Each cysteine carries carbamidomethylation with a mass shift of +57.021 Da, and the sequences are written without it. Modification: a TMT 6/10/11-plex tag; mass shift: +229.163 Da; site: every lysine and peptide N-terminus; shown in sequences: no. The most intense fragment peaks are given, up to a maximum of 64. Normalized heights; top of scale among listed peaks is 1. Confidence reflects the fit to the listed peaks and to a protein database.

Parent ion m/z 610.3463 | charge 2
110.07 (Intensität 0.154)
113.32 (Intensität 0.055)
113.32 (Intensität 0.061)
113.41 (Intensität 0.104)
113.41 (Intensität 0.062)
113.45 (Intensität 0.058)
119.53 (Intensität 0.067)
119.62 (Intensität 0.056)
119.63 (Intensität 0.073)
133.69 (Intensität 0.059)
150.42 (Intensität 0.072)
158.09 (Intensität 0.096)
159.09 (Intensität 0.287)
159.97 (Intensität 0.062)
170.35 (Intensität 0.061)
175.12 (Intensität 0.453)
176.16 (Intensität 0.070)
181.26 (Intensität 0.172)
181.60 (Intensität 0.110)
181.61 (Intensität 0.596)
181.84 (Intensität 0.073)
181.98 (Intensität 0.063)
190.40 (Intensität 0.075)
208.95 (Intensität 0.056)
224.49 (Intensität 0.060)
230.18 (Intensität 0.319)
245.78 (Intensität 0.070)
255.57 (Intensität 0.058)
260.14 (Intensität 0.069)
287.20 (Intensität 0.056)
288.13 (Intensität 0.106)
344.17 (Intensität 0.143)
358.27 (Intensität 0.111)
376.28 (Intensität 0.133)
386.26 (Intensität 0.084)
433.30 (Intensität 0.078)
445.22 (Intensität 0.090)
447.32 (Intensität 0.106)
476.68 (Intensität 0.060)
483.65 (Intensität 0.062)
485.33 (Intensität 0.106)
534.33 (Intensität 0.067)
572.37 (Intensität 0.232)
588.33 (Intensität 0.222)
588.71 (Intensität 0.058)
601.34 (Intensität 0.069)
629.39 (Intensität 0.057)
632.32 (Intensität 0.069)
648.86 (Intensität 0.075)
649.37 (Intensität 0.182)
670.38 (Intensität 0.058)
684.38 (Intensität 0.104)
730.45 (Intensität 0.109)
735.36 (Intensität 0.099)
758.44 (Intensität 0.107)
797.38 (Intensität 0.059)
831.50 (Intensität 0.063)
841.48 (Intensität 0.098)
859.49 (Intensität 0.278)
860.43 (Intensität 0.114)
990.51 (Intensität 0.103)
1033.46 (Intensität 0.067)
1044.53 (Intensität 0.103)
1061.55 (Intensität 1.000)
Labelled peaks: 175.12 [y1 +R]; 735.36 [y5]; 386.26 [b2 +GV]; 485.33 [b3 +V]; 572.37 [b4 +S]; 758.44 [b5 +W]; 859.49 [b6 +T]; 158.09 [y1-NH3]; 344.17 [y2-NH3]; 445.22 [y3-NH3]; 841.48 [b6-H2O]; 358.27 [a2]; 730.45 [a5]; 831.50 [a6]; 601.34 [precursor-H2O++]; 159.09 [imm. W]
Possible identities:
1. GVVSWTWR	strong
Modifications: only the fixed ones
Molecular formula: C55[13C]4H87N14[15N]O13
Theoretical neutral mass: 1218.6712 Da
Precursor error: +5.6 ppm
Share of listed intensity explained: 30%
Cleavages seen: 6 of 7
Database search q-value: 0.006
Protein: Protein YhgF (yhgF, P46837)
Taxon: Escherichia coli
Order not fixed by the main ion series: G1-V2

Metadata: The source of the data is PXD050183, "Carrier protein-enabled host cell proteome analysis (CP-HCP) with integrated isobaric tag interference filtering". Derived from Escherichia coli. Recorded for this sample: strain: DH5-alpha; material: cell lysate digest; medium: LB broth. Digestion: trypsin. The fragmentation method was HCD, and the measurements were made on Orbitrap Fusion.